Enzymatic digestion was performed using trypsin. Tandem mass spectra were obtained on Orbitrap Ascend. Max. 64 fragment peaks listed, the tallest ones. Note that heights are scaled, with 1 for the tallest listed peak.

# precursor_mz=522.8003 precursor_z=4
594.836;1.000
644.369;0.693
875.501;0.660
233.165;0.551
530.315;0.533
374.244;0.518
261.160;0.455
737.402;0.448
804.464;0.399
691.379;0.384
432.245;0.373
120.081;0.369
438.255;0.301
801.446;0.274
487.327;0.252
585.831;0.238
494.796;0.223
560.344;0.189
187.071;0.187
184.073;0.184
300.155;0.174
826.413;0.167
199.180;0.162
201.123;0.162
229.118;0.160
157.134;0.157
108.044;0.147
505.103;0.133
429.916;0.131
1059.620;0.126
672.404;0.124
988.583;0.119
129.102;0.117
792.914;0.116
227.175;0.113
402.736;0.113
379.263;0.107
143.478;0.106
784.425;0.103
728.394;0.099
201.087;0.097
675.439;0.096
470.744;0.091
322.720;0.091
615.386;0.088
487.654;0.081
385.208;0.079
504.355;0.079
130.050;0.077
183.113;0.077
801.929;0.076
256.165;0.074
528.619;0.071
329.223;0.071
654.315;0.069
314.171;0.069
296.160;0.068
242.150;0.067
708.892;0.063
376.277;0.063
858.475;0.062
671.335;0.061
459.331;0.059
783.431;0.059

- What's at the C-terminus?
  Lysine, symbol K.

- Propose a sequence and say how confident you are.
  FLILQGEVEAIALMKPTSK
Match confidence: very strong, 99%

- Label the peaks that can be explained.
  594.836,y11²⁺
644.369,y12²⁺
875.501,y8
233.165,a2
530.315,y10²⁺
374.244,b3
261.160,b2
737.402,y14²⁺
804.464,y7
691.379,y6
432.245,y4
120.081,imm(F)
438.255,y8²⁺
801.446,b7
487.327,b4
585.831,y11-H2O²⁺
494.796,y9²⁺
560.344,y5
187.071,int. GE
300.155,int. VEA
199.180,int. LI-CO
201.123,int. EV-CO
229.118,int. EV
429.916,y12³⁺
1059.620,y10
672.404,b6
988.583,y9
129.102,y1-H2O
792.914,y15-NH3²⁺
227.175,int. LI
402.736,y7²⁺
784.425,b7-NH3
728.394,y14-H2O²⁺
201.087,int. EA
615.386,b5
385.208,int. EAIA
256.165,int. AIA
314.171,int. EAI
296.160,int. EAI-H2O
242.150,int. LQ
708.892,y13²⁺
858.475,y8-NH3
459.331,a4

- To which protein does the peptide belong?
  Chromosome condensation protein dpy-27 (dpy-27, P48996), residues 234 to 252.

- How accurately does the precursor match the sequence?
  Against the calculated m/z of 522.7998, the error is +1.0 ppm.